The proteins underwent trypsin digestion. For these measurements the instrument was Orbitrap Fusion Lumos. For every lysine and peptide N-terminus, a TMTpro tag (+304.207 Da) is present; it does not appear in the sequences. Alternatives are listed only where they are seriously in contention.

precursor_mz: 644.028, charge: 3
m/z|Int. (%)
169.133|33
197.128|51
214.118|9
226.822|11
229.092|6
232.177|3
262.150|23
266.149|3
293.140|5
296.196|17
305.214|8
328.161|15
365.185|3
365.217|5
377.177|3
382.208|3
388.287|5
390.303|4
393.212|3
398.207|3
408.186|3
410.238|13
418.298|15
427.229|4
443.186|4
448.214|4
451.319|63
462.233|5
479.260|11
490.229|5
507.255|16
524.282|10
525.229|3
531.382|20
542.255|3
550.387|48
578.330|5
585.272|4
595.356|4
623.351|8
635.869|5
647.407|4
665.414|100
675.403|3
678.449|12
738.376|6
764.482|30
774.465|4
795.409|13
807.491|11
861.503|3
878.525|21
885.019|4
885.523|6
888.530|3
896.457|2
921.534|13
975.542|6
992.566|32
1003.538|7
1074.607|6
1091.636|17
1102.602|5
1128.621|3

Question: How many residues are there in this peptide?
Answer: 14 amino acid residues.

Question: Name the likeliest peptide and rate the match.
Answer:
1. ILFENLTPLHAN(+0.98)SR (firm)

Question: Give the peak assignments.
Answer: y2 = 262.150, b2 = 531.382, b1 = 418.298, y7 = 795.409, b5 = 921.534, b3 = 678.449, b4 = 807.491, cleaved tag = 305.214, y5++ = 293.140, y5 = 585.272, a1 = 390.303, y4 = 448.214, y3 = 377.177, y7++ = 398.207, y8 = 896.457

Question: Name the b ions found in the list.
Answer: b1, b2, b3, b4 and b5.

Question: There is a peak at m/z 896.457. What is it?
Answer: m/z 896.457: y8, the last 8 residues (TPLHANSR), charge 1+.